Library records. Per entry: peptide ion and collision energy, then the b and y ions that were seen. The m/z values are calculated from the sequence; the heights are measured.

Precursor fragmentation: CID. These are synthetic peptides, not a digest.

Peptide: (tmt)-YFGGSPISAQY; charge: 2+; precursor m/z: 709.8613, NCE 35
BEGIN PEAKS
310.140; 269 (y(2)+)
381.177; 58 (y(3)+)
393.234; 96 (b(1)+)
468.209; 250 (y(4)+)
540.302; 115 (b(2)+)
597.323; 96 (b(3)+)
654.345; 96 (b(4)+)
678.346; 596 (y(6)+)
741.377; 731 (b(5)+)
765.378; 38 (y(7)+)
879.421; 96 (y(9)+)
951.514; 1000 (b(7)+)
1026.489; 96 (y(10)+)
1038.546; 269 (b(8)+)
1109.583; 654 (b(9)+)
1237.641; 38 (b(10)+)
END PEAKS

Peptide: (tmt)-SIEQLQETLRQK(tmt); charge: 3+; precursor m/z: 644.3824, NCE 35
BEGIN PEAKS
317.202; 143 (b(1)+)
330.721; 29 (y(3)++)
376.276; 257 (y(1)+)
387.263; 57 (y(4)++)
430.286; 143 (b(2)+)
437.787; 686 (y(5)++)
502.309; 57 (y(6)++)
504.334; 400 (y(2)+)
559.329; 371 (b(3)+)
566.338; 86 (y(7)++)
622.880; 143 (y(8)++)
660.435; 29 (y(3)+)
687.387; 1000 (b(4)+)
714.406; 200 (b(10)++)
751.430; 314 (y(10)++)
773.519; 29 (y(4)+)
778.436; 171 (b(11)++)
800.472; 286 (b(5)+)
807.972; 229 (y(11)++)
874.567; 57 (y(5)+)
928.530; 143 (b(6)+)
1003.610; 29 (y(6)+)
1057.573; 229 (b(7)+)
1131.668; 57 (y(7)+)
1158.620; 29 (b(8)+)
END PEAKS

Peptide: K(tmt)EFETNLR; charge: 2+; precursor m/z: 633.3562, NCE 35
BEGIN PEAKS
288.203; 80 (y(2)+)
382.213; 30 (b(4)++)
402.246; 60 (y(3)+)
432.737; 60 (b(5)++)
454.727; 20 (y(7)++)
487.308; 740 (b(2)+)
489.758; 80 (b(6)++)
503.294; 910 (y(4)+)
546.300; 170 (b(7)++)
634.376; 20 (b(3)+)
763.419; 1000 (b(4)+)
779.405; 560 (y(6)+)
864.466; 180 (b(5)+)
908.447; 40 (y(7)+)
978.509; 340 (b(6)+)
1091.593; 360 (b(7)+)
END PEAKS

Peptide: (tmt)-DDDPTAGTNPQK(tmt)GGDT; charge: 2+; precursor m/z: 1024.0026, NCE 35
BEGIN PEAKS
345.197; 40 (b(1)+)
460.224; 250 (b(2)+)
575.251; 1000 (b(3)+)
706.393; 40 (y(5)+)
773.352; 20 (b(5)+)
834.452; 10 (y(6)+)
844.389; 80 (b(6)+)
849.939; 160 (b(12)++)
851.908; 20 (y(15)++)
878.449; 50 (b(13)++)
901.410; 40 (b(7)+)
906.960; 100 (b(14)++)
931.505; 190 (y(7)+)
964.474; 670 (b(15)++)
1002.458; 80 (b(8)+)
1045.548; 40 (y(8)+)
1116.501; 90 (b(9)+)
1146.595; 20 (y(9)+)
1203.617; 90 (y(10)+)
1274.654; 40 (y(11)+)
1341.612; 20 (b(11)+)
1472.754; 460 (y(13)+)
1587.781; 60 (y(14)+)
1702.808; 10 (y(15)+)
END PEAKS

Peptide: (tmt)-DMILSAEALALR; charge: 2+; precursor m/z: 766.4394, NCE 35
BEGIN PEAKS
288.203; 60 (y(2)+)
345.197; 660 (b(1)+)
359.240; 60 (y(3)+)
472.324; 70 (y(4)+)
476.238; 720 (b(2)+)
543.361; 830 (y(5)+)
589.322; 860 (b(3)+)
672.404; 130 (y(6)+)
702.406; 700 (b(4)+)
743.441; 270 (y(7)+)
789.438; 330 (b(5)+)
830.473; 740 (y(8)+)
860.475; 220 (b(6)+)
943.557; 1000 (y(9)+)
989.518; 650 (b(7)+)
1056.641; 460 (y(10)+)
1060.555; 510 (b(8)+)
1173.639; 220 (b(9)+)
1187.682; 540 (y(11)+)
1244.676; 270 (b(10)+)
1357.760; 90 (b(11)+)
END PEAKS

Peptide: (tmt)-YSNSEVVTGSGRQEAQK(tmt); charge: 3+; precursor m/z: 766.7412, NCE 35
BEGIN PEAKS
376.276; 294 (y(1)+)
393.234; 206 (b(1)+)
480.266; 88 (b(2)+)
504.334; 235 (y(2)+)
523.301; 88 (y(7)++)
566.817; 88 (y(8)++)
575.371; 735 (y(3)+)
594.308; 206 (b(3)+)
595.328; 265 (y(9)++)
645.852; 265 (y(10)++)
681.341; 147 (b(4)+)
695.386; 235 (y(11)++)
704.414; 265 (y(4)+)
733.875; 647 (b(12)++)
744.920; 941 (y(12)++)
797.905; 147 (b(13)++)
809.442; 177 (y(13)++)
810.383; 676 (b(5)+)
832.473; 265 (y(5)+)
852.958; 353 (y(14)++)
862.426; 735 (b(14)++)
897.945; 177 (b(15)++)
909.452; 676 (b(6)+)
953.495; 1000 (y(16)++)
961.974; 441 (b(16)++)
1008.520; 382 (b(7)+)
1045.595; 59 (y(7)+)
1109.568; 147 (b(8)+)
1132.627; 59 (y(8)+)
1166.589; 29 (b(9)+)
1189.649; 59 (y(9)+)
1253.621; 29 (b(10)+)
1290.696; 88 (y(10)+)
1310.643; 29 (b(11)+)
1389.765; 59 (y(11)+)
END PEAKS

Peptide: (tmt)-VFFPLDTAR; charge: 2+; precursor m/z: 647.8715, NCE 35
BEGIN PEAKS
246.156; 10 (y(2)+)
329.239; 230 (b(1)+)
347.204; 630 (y(3)+)
462.231; 30 (y(4)+)
476.307; 220 (b(2)+)
575.315; 10 (y(5)+)
623.375; 460 (b(3)+)
672.367; 340 (y(6)+)
720.428; 20 (b(4)+)
819.436; 220 (y(7)+)
833.512; 130 (b(5)+)
948.539; 1000 (b(6)+)
966.504; 690 (y(8)+)
1049.587; 60 (b(7)+)
1120.624; 100 (b(8)+)
END PEAKS

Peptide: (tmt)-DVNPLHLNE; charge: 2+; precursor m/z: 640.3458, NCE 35
BEGIN PEAKS
262.103; 10 (y(2)+)
345.197; 40 (b(1)+)
375.187; 30 (y(3)+)
444.266; 30 (b(2)+)
453.256; 1000 (b(6)++)
509.798; 580 (b(7)++)
512.246; 170 (y(4)+)
558.308; 280 (b(3)+)
566.819; 210 (b(8)++)
655.361; 40 (b(4)+)
722.383; 90 (y(6)+)
768.445; 680 (b(5)+)
836.426; 10 (y(7)+)
905.504; 140 (b(6)+)
935.495; 20 (y(8)+)
1018.588; 20 (b(7)+)
END PEAKS

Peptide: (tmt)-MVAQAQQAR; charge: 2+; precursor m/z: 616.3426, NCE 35
BEGIN PEAKS
175.119; 70 (y(1)+)
246.156; 50 (y(2)+)
361.211; 860 (b(1)+)
374.215; 150 (y(3)+)
386.707; 20 (y(7)++)
460.279; 600 (b(2)+)
502.273; 190 (y(4)+)
531.316; 600 (b(3)+)
573.310; 630 (y(5)+)
659.375; 630 (b(4)+)
701.369; 290 (y(6)+)
730.412; 340 (b(5)+)
772.406; 980 (y(7)+)
858.471; 440 (b(6)+)
871.474; 1000 (y(8)+)
986.529; 280 (b(7)+)
1057.566; 400 (b(8)+)
END PEAKS